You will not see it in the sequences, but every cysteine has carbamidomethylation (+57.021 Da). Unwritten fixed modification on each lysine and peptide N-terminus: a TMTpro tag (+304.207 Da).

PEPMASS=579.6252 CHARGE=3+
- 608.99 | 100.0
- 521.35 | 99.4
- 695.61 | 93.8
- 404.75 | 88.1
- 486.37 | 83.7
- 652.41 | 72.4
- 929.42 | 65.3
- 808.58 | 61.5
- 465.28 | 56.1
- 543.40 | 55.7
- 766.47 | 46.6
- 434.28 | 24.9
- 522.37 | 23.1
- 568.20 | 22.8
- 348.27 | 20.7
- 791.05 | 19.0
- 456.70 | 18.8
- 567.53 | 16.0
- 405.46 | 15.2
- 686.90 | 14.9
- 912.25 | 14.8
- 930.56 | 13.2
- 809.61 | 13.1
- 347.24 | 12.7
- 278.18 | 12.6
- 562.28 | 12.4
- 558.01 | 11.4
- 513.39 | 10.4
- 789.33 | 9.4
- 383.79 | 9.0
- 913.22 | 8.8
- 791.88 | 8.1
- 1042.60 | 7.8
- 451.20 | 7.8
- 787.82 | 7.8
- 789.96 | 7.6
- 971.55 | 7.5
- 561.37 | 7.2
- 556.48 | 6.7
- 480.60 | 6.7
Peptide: YNIIYNMSSDGR
Match confidence: very strong
PTMs: only the fixed ones; Chemical formula: C69[13C]7H118N18[15N]2O24S; Theoretical neutral mass: 1735.8524 Da; Precursor mass error: +0.8 ppm; Species: Mus musculus; Measured neutral mass: 1735.854 Da; Residues whose order the peaks leave open: Y1-I3, D10-R12
Marked peaks: y3 = 347.24; y4 = 434.28; y5 = 521.35; y7 = 766.47; y7^2 = 383.79; y8 = 929.42; y8^2 = 465.28; y9 = 1042.60; b3^2 = 348.27; b4 = 808.58; b5 = 971.55; b5^2 = 486.37; b6^2 = 543.40; b7^2 = 608.99; b9-H2O^2 = 686.90; y6 or b8^2 = 652.41; b3 or b9^2 = 695.61; y5 13C = 522.37; b4 13C = 809.61; y8 13C = 930.56

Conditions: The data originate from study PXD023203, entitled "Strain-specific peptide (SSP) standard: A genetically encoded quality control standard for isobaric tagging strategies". The material is from Mus musculus. A TMTpro 16-plex reference sample built from liver proteomes of eight genetically divergent mouse strains serves as a standard to measure reporter-ion interference, using peptides carrying strain-specific missense variants. The same mixed standard was injected in triplicate with three acquisition methods (high-resolution MS2, SPS-MS3, real-time-search MS3), each with and without FAIMS ion mobility. Sample details: material: liver; mixed channels: liver from 8 mouse strains (129S1/SvImJ, A/J, C57BL/6J, CAST/EiJ, NOD/ShiLtJ, NZO/HlLtJ, PWK/PhJ, WSB/EiJ). Proteins were proteolysed with trypsin. MS/MS on Orbitrap Eclipse, fragmentation by CID. Fragment tolerance: 0.5 m/z.